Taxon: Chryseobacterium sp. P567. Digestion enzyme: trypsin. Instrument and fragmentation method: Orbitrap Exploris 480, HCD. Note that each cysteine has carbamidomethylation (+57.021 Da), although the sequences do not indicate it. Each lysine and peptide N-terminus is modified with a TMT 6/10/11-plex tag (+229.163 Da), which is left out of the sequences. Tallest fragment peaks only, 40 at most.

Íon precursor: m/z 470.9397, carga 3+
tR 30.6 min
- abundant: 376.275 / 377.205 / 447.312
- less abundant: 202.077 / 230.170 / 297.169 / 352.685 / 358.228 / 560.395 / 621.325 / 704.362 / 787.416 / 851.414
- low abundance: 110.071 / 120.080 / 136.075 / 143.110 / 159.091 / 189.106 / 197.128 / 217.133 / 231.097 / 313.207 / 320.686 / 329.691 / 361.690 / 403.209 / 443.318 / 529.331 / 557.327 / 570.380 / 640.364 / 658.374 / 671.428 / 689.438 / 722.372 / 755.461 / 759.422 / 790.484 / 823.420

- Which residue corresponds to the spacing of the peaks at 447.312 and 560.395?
  Measured gap 113.083 versus residue mass 113.084: a match to leucine or isoleucine (L/I).

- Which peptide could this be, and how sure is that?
  M(ox)PFTEIAK (prob. 99%)

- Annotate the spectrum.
  376.275,y1
447.312,y2
560.395,y3
689.438,y4
790.484,y5
377.205,b1
621.325,b3
722.372,b4
851.414,b5
671.428,y4-H2O
557.327,b3-CH4SO
658.374,b4-CH4SO
704.362,b4-H2O
787.416,b5-CH4SO
823.420,a5
231.097,TE internal
120.080,Imm-F
230.170,whole tag

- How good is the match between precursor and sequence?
  We calculate m/z 470.9404, so the error is -1.5 ppm.

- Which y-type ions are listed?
  y1, y2, y3, y4 and y5.

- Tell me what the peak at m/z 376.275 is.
  You are looking at y1 at m/z 376.275, which corresponds to the last residue (K), charge 1+.

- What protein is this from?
  AsnC family transcriptional regulator (EG352_19950, A0A1Z3W8L0, Chryseobacterium indologenes), residues 22 to 29 (shared; other genes: 2).